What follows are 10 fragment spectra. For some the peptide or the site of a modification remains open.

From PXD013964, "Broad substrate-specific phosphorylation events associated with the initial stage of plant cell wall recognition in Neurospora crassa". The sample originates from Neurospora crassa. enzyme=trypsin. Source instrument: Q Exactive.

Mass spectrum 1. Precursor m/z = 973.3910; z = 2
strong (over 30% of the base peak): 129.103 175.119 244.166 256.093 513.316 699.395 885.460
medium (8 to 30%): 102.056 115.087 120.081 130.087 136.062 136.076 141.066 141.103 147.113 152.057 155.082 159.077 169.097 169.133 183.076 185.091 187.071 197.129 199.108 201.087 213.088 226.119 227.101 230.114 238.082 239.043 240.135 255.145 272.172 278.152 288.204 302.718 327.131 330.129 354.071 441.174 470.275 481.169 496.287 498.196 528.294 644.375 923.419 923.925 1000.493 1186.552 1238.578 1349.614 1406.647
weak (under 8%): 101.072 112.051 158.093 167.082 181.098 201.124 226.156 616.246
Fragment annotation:
- 513.316: y4+
- 256.093: b3-H3PO4+
- 175.119: y1+
- 699.395: y5+
- 885.460: y7+
- 1186.552: y10+
- 136.076: imm. Y
- 226.119: internal-PQ
- 327.131: b4-H3PO4+
- 354.071: b3+
- 102.056: imm. E
- 498.196: b6-H3PO4+
- 1000.493: y8+
- 496.287: y4-NH3+
- 187.071: internal-AD
- 159.077: internal-AD-CO
- 288.204: y2+
- 239.043: b2+
- 141.066: b2-H3PO4+
- 1406.647: y12+
- 1349.614: y11+
- 441.174: b5-H3PO4+
- 101.072: imm. Q
- 158.093: y1-NH3+
Sequences that fit:
#1 S[Phospho]ADANGYGEDGEWPQLR selected as M+1 [99%]
Modifications: phosphorylation on S1
Intensity explained: 50%
From protein: Vacuolar amino acid transporter 1 (NCU06231, Q7SBS4)
Taxon: Neurospora crassa
Neutral mass: 1944.767 Da (M+1 peak)
Residues whose order the peaks leave open: S1-A2, A4-N5, G8-E9, G11-E12, P14-Q15

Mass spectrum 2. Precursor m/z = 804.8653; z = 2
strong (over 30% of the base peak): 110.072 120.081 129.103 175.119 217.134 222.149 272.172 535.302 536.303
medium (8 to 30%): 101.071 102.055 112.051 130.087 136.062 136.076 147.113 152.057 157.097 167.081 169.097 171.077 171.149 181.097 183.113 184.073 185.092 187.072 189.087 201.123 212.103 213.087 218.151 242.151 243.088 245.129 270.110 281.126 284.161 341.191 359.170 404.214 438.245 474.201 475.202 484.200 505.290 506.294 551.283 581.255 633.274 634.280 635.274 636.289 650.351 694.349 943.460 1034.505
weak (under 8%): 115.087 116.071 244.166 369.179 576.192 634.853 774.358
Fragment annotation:
- 120.081: imm. F
- 129.103: y1-H2O+
- 147.113: y1+
- 157.097: a2+
- 185.092: b2+
- 218.151: y2+
- 551.283: y5+
- 404.214: y4+
- 102.055: imm. E
- 130.087: y1-NH3+
- 650.351: y6+
- 167.081: b2-H2O+
- 201.123: y2-NH3+
- 281.126: b3-H2O+
- 136.076: imm. Y
Sequences that fit:
#1 SPNSNT[Phospho]YIVFGEAK selected as M+2 [55%]
#2 S[Phospho]PNSNTYIVFGEAK selected as M+2 [20%]
#3 SPNS[Phospho]NTYIVFGEAK selected as M+2 [10%]
From protein: Nascent polypeptide-associated complex subunit alpha (npc-1, Q7SI17)
Taxon: Neurospora crassa
Neutral mass: 1607.716 Da (M+2 peak)

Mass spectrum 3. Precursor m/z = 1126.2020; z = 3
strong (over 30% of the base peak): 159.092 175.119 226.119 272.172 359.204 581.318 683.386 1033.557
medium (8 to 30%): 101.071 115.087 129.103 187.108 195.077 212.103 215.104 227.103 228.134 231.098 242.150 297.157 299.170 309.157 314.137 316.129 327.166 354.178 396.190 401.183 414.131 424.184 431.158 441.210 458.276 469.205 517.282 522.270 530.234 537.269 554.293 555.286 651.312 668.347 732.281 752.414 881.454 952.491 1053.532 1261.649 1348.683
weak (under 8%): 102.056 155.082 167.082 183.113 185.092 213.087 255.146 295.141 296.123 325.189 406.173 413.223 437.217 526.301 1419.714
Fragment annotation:
- 175.119: y1+
- 581.318: y5+
- 1033.557: y10+
- 226.119: internal-PAG
- 554.293: b6-H3PO4+
- 212.103: internal-GPG
- 441.210: b5-H3PO4+
- 517.282: y10++
- 1261.649: y12+
- 297.157: internal-PGAA
- 1348.683: y13+
- 101.071: imm. Q
- 327.166: b4-H3PO4+
- 299.170: internal-GQL
- 309.157: internal-PNP
- 1419.714: y14+
- 437.217: internal-PNPAG
- 413.223: y3+
- 325.189: internal-INP
Sequences that fit:
#1 S[Phospho]GSLNINPNPAGPGAAPTM[Oxidation]IASPMPGGQLPATHR selected as M+1 [70%]
#2 SGS[Phospho]LNINPNPAGPGAAPTM[Oxidation]IASPMPGGQLPATHR selected as M+1 [15%]
From protein: Spindle poison sensitivity protein Scp3 (NCU05007, Q7RWD0)
Taxon: Neurospora crassa
Neutral mass: 3375.584 Da (M+1 peak)

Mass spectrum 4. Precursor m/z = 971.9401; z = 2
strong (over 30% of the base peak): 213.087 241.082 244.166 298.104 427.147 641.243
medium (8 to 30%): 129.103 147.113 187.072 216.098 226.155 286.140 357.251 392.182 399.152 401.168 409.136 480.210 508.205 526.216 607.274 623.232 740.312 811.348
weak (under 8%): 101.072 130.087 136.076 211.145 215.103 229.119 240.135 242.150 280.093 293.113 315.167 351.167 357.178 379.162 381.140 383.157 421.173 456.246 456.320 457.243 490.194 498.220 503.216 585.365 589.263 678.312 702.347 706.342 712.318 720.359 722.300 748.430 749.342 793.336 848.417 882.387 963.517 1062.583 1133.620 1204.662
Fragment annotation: none made
Sequences that fit: unidentified
Neutral mass: 1941.866 Da

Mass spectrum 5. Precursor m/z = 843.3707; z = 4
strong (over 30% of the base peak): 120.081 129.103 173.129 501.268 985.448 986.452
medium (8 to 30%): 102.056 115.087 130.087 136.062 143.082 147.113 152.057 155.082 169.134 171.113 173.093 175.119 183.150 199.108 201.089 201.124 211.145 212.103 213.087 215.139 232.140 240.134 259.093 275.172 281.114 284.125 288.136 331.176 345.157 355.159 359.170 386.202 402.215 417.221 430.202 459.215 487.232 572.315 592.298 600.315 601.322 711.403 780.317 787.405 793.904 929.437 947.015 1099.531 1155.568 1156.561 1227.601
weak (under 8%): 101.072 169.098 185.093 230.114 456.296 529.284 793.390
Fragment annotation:
- 501.268: y5+
- 173.129: a2+
- 129.103: y1-H2O+
- 201.124: b2+
- 275.172: y3+
- 147.113: y1+
- 711.403: y7+
- 102.056: imm. E
- 130.087: y1-NH3+
- 386.202: y4-H2O+
- 101.072: imm. Q
Sequences that fit:
#1 SLEELQASAASAATAKADDDEEDDGS[Phospho]PIPEGAK selected as M+2 [30%]
#2 SLEELQAS[Phospho]AASAATAKADDDEEDDGSPIPEGAK selected as M+2 [15%]
#3 SLEELQASAAS[Phospho]AATAKADDDEEDDGSPIPEGAK selected as M+2 [10%]
Neutral mass: 3369.454 Da (M+2 peak)

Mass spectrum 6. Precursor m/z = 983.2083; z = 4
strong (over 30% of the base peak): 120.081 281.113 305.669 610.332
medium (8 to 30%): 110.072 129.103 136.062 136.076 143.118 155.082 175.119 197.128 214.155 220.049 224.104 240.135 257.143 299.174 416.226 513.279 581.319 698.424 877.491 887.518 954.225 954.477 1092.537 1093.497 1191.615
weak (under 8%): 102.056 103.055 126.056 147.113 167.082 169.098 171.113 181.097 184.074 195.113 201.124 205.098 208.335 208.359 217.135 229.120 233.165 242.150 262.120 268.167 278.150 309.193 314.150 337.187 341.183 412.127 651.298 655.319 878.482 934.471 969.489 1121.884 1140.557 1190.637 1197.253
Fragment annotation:
- 120.081: imm. F
- 610.332: y6+
- 305.669: y6++
- 513.279: y5+
- 257.143: y5++
- 416.226: y4+
- 240.135: b2-H2O+
- 175.119: y1+
- 877.491: y9+
- 155.082: internal-PG
- 136.076: imm. Y
- 143.118: internal-AV-CO
- 110.072: imm. H
- 412.127: internal-PFS[Phospho]
- 1190.637: y12-H3PO4+
- 341.183: b3-H3PO4+
- 171.113: internal-AV
- 242.150: internal-AAV
- 195.113: internal-PP
- 102.056: a1+
- 268.167: internal-PGL
Sequences that fit:
#1 EKT[Phospho]PPPEDAAVNPLHQTLAYDATTPFS[Phospho]PGLPPPSGR selected as M+1 [25%]
#2 EKT[Phospho]PPPEDAAVN[Deamidated]PLHQTLAYDATTPFS[Phospho]PGLPPPSGR [15%]
#3 EKTPPPEDAAVNPLHQTLAYDATT[Phospho]PFS[Phospho]PGLPPPSGR selected as M+1 [5%]
Neutral mass: 3928.804 Da (M+1 peak)

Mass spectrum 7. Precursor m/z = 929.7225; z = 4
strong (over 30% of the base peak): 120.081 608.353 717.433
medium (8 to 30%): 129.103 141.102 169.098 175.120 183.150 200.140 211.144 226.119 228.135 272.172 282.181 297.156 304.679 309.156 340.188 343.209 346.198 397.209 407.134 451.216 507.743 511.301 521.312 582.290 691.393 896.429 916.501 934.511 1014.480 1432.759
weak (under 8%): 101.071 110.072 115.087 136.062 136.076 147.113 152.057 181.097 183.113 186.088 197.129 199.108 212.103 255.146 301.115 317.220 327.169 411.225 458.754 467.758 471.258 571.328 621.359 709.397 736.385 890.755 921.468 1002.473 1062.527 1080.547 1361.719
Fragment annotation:
- 608.353: y6+
- 120.081: imm. F
- 272.172: y2+
- 340.188: internal-PLE
- 916.501: y9-H3PO4+
- 169.098: internal-PA
- 200.140: a2+
- 211.144: internal-PL
- 397.209: internal-PALD
- 507.743: y9++
- 1014.480: y9+
- 183.150: internal-PL-CO
- 228.135: b2+
- 282.181: internal-PAL
- 226.119: internal-PQ
- 297.156: b3-H2O+
- 511.301: y5+
- 175.120: y1+
- 582.290: internal-PALDGQ
- 141.102: internal-PA-CO
- 1432.759: b14+
- 407.134: internal-PQT[Phospho]
- 304.679: y6++
- 343.209: y3+
- 346.198: y7-H3PO4++
- 691.393: y7-H3PO4+
- 186.088: internal-GQ
- 110.072: imm. H
- 101.071: imm. Q
- 621.359: internal-PLEPAL
- 1080.547: b10+
- 1361.719: b13+
- 411.225: b4-NH3+
- 301.115: internal-DGQ
- 199.108: internal-TP
- 458.754: y9-H3PO4++
- 181.097: internal-TP-H2O
- 255.146: y2-NH3+
- 1062.527: b10-H2O+
Sequences that fit:
#1 NLSLGQQHTTPALAPLEPALDGQFSLPQT[Phospho]PPAAPR selected as M+2 [90%]
Modifications: phosphorylation on T29
Intensity explained: 73%
From protein: DNA-binding protein cre-1 (cre-1, O59958)
Taxon: Neurospora crassa
Neutral mass: 3714.861 Da (M+2 peak)
Residues whose order the peaks leave open: N1-L2, S3-T10, P11-L13, P15-L26, P27-T29, P31-A32

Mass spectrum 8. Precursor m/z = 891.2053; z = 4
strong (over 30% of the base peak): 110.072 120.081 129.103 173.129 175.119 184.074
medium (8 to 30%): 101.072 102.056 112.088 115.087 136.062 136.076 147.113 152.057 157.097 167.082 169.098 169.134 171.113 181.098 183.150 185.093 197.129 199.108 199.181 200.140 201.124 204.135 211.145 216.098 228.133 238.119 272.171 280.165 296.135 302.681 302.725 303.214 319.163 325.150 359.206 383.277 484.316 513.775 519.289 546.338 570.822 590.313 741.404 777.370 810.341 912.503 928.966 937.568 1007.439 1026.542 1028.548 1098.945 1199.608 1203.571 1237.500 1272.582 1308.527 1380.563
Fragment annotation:
- 175.119: y1+
- 777.370: y7+
- 272.171: y2+
- 359.206: y3+
- 1272.582: y12-H3PO4+
- 1203.571: y11+
- 102.056: imm. E
- 937.568: b9+
- 484.316: b4+
- 112.088: imm. R-NH3
Sequences that fit:
#1 KIELPVSVAPSPTVSTPSASIKS[Phospho]PISEAMTDSPR selected as M+2 [20%]
#2 KIELPVSVAPS[Phospho]PTVSTPSASIKSPISEAMTDSPR selected as M+2 [10%]
#3 KIELPVSVAPSPTVST[Phospho]PSASIKSPISEAMTDSPR selected as M+2 [5%]
Neutral mass: 3560.792 Da (M+2 peak)

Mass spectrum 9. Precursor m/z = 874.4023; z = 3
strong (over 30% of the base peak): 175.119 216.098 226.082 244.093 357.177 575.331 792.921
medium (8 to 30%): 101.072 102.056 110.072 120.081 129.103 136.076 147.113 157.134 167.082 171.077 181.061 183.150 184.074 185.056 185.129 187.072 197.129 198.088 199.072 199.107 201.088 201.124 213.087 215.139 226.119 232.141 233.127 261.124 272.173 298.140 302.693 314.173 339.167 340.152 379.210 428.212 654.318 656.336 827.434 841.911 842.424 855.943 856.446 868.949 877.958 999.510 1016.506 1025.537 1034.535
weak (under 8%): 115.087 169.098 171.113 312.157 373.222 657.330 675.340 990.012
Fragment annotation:
- 244.093: b2+
- 357.177: b3+
- 216.098: a2+
- 575.331: y5+
- 175.119: y1+
- 792.921: y15-H3PO4++
- 226.082: b2-H2O+
- 120.081: imm. F
- 102.056: imm. E
- 379.210: y3+
- 185.129: internal-LA
- 340.152: b3-NH3+
- 201.088: internal-AE
- 1016.506: y10-H3PO4+
- 197.129: internal-PV
- 215.139: internal-LT
- 314.173: internal-ELA
- 428.212: b4+
- 199.107: internal-PT
- 841.911: y15++
- 157.134: internal-LA-CO
- 339.167: b3-H2O+
- 171.113: internal-PT-CO
Sequences that fit:
#1 NELAELTS[Phospho]PTLTRPGSMS[Phospho]PVGFR selected as M+1 [65%]
#2 NELAELTS[Phospho]PTLTRPGS[Phospho]MSPVGFR selected as M+1 [15%]
#3 NELAELT[Phospho]SPTLTRPGSMS[Phospho]PVGFR selected as M+1 [5%]
From protein: Uncharacterized protein (NCU07192, Q1K5V2)
Taxon: Neurospora crassa
Neutral mass: 2620.185 Da (M+1 peak)

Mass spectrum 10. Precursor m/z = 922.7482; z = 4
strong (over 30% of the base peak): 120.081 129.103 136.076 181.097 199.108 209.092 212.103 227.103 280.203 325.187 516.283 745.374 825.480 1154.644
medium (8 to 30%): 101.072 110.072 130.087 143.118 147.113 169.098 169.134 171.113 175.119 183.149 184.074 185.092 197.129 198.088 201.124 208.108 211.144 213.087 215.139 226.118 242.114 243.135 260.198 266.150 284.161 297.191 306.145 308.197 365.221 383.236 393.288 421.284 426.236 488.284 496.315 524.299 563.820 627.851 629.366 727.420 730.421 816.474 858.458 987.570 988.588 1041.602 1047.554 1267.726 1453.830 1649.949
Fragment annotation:
- 129.103: y1-H2O+
- 745.374: y7+
- 1154.644: y11+
- 325.187: internal-PNL
- 209.092: b2-NH3+
- 825.480: y16++
- 516.283: b5-NH3+
- 260.198: y2+
- 987.570: y19++
- 208.108: b2-H2O+
- 147.113: y1+
- 858.458: y8+
- 308.197: internal-PPL
- 1649.949: y16+
- 1267.726: y12+
- 101.072: a1+
- 266.150: internal-PVS-H2O
- 297.191: internal-PAK
- 727.420: y14++
- 1453.830: y14+
- 284.161: internal-PVS
- 496.315: internal-PVSVL
- 421.284: internal-PPLI
- 629.366: b6-NH3+
- 226.118: b2+
- 306.145: b3-NH3+
- 130.087: y1-NH3+
- 730.421: b7-NH3+
Sequences that fit:
#1 QPPPLITSLQSAGLET[Phospho]PNLPVSVLPAKLPSEGDLK selected as M+1 [35%]
#2 QPPPLITSLQS[Phospho]AGLETPNLPVSVLPAKLPSEGDLK selected as M+1 [25%]
#3 QPPPLITS[Phospho]LQSAGLETPNLPVSVLPAKLPSEGDLK selected as M+1 [20%]
#4 QPPPLIT[Phospho]SLQSAGLETPNLPVSVLPAKLPSEGDLK selected as M+1 [10%]
From protein: Uncharacterized protein (NCU07192, Q1K5V2)
Taxon: Neurospora crassa
Neutral mass: 3686.964 Da (M+1 peak)